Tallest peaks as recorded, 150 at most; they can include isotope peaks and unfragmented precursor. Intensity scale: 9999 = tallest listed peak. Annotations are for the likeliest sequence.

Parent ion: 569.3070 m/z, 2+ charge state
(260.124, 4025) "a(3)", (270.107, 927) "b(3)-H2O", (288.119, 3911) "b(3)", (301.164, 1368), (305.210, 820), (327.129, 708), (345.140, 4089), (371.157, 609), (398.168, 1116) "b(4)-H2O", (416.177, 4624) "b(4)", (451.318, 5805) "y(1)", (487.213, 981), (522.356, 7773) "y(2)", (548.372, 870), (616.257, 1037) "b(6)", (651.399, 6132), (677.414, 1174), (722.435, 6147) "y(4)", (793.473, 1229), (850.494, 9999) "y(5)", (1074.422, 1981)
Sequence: GTEQEAAK(tmtpro) [70%]; alternatively GTEQAEAK(tmtpro) [25%]
The order of two neighbouring residues is in doubt.

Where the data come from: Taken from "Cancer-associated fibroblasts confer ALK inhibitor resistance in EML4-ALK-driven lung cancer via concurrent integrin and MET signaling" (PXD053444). Species of origin: Homo sapiens. Experimental condition: run type: fraction series; extract: whole proteome (no phospho-enrichment); tmt channels: vehicle (DMSO) or ALK inhibitor (AL1), monoculture or coculture with fibroblasts, 4 replicates each; fraction: 19. Protein cleavage by trypsin. Which instrument? Q Exactive.